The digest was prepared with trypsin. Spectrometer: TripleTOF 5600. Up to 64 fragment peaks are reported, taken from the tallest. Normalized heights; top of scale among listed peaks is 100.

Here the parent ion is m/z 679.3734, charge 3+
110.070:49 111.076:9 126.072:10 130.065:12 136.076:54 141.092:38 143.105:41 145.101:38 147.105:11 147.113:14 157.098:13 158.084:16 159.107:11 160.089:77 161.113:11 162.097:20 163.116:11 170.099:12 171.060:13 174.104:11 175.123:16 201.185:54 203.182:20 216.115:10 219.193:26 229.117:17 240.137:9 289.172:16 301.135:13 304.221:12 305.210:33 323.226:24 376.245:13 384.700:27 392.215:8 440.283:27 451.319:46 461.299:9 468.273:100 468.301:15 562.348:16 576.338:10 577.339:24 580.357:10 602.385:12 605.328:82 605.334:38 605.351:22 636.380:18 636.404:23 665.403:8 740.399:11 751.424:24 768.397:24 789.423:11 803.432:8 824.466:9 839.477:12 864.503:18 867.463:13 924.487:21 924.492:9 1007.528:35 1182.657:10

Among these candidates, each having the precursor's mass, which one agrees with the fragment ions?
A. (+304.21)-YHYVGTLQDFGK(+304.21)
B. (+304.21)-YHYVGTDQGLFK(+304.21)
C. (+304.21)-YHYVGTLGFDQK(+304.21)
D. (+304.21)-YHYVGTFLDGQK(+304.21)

D.

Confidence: 99%
Annotation:
  110.070 imm H
  136.076 imm Y
  305.210 whole tag
  384.700 b3++
  440.283 a1
  451.319 y1
  468.273 b1
  562.348 y2-NH3
  577.339 a2
  605.334 b2
  636.404 y3
  740.399 a3
  751.424 y4
  768.397 b3
  864.503 y5
  867.463 b4
  924.487 b5
  1007.528 b6-H2O